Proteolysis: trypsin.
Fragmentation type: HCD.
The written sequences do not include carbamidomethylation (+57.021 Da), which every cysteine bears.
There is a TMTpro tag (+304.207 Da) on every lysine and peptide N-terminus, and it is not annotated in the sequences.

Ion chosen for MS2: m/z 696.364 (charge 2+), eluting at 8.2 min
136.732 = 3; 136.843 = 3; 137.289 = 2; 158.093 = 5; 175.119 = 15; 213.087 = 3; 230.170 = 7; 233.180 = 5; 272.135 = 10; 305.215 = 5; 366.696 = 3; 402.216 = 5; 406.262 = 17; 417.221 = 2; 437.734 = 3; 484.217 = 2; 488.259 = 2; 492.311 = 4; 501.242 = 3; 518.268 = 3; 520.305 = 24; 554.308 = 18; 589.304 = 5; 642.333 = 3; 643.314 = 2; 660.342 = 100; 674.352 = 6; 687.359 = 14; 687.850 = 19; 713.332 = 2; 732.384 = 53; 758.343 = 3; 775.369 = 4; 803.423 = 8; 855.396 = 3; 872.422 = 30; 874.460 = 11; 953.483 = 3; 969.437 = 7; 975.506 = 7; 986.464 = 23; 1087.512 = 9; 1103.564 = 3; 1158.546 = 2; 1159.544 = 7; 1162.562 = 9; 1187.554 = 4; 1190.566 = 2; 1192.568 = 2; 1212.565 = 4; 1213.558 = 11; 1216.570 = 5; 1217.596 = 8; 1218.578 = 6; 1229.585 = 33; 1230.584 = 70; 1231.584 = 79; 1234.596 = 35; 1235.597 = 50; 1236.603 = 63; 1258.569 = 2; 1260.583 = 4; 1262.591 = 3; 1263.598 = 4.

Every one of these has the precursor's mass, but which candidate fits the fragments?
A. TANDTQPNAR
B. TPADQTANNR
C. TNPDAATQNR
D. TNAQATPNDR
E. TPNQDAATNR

The answer is C.

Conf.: 99%
Peaks accounted for:
  175.119 y1
  417.221 y3
  518.268 y4
  589.304 y5
  660.342 y6
  775.369 y7
  872.422 y8
  986.464 y9
  406.262 b1
  520.305 b2
  732.384 b4
  803.423 b5
  874.460 b6
  975.506 b7
  1103.564 b8
  158.093 y1-NH3
  272.135 y2-NH3
  501.242 y4-NH3
  642.333 y6-H2O
  643.314 y6-NH3
  758.343 y7-NH3
  855.396 y8-NH3
  969.437 y9-NH3
  492.311 a2
  687.359 parent-H2O++
  687.850 parent-NH3++
  213.087 internal-PD
  305.215 whole tag